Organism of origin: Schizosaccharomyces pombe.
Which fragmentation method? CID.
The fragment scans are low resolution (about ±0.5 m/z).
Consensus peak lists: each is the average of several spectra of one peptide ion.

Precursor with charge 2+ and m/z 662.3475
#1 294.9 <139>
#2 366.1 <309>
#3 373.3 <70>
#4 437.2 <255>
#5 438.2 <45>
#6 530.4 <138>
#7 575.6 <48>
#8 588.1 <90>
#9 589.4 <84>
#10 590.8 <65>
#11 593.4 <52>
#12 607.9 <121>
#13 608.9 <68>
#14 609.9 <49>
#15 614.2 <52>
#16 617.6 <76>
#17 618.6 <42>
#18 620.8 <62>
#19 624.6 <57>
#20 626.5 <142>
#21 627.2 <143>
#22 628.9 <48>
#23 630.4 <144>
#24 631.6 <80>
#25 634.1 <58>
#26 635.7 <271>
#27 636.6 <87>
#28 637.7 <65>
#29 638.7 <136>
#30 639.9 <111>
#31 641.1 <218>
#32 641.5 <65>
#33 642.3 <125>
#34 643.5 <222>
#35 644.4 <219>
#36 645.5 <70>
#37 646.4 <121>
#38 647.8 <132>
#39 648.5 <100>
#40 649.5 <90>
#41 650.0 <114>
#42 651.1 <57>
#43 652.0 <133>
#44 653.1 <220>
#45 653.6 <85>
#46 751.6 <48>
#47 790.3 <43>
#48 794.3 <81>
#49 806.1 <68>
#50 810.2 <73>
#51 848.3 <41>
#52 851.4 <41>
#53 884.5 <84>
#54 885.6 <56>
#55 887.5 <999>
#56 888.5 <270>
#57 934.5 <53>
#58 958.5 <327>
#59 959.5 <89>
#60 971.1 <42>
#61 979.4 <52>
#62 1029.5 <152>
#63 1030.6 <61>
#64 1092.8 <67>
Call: M(ox)FAAPFLGQLGR
Probability: 0.99
Molecular formula: C61H94N16O15S
Bonds covered: 7 of 11
Taxon: Schizosaccharomyces pombe
Marked peaks: 530.4: y5, 643.5: y6, 887.5: y8, 958.5: y9, 1029.5: y10, 366.1: b3, 437.2: b4, 794.3: b7, 851.4: b8, 979.4: b9, 653.6: prec-H2O^2, 438.2: b4+i, 888.5: y8+i, 959.5: y9+i, 1030.6: y10+i